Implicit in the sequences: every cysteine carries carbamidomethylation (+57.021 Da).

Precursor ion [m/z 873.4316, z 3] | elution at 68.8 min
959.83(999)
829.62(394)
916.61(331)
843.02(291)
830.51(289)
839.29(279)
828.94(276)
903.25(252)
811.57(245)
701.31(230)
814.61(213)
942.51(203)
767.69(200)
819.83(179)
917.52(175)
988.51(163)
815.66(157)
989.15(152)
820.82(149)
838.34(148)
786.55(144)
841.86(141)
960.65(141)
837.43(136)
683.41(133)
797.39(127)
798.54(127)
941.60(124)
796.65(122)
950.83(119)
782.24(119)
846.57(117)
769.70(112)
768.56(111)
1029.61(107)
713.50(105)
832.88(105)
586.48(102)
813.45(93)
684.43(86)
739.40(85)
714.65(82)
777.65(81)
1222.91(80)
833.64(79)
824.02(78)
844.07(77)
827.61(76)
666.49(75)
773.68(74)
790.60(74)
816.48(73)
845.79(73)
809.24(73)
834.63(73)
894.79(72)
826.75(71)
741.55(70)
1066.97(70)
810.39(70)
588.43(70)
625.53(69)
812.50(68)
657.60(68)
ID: NEDQTILQNNGNTFLSN(deam)GAGQIIR
Estimated confidence: 0.95
Other contenders: n/a
Modified residues: deamidation on N17 | Monoisotopic mass: 2617.2732 Da | Precursor mass error: -0.1 ppm | Explained intensity: 44% | Precursor neutral mass: 2617.273 Da | Order taken from the database: N1-Q4, N10-F14, N17-G18, G20-I23
Peaks accounted for:
586.48: y5
588.43: b5
657.60: y6
683.41: b6-18
701.31: b6
782.24: y15^2+
786.55: b14-18^2+ or a7
811.57: y8-18
814.61: b7
829.62: y8
839.29: y16^2+
903.25: y17^2+
916.61: y9
917.52: y9 M+1
942.51: b8
959.83: y18^2+
1029.61: y10
1066.97: y20^2+
1222.91: b23^2+

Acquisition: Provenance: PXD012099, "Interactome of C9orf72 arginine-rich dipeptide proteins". Organism(s): Drosophila melanogaster. Digestion was done with trypsin. Mass spectrometer: LTQ Orbitrap Velos. Fragmentation method: CID. Fragments were measured at unit resolution, so match them within 0.5 m/z.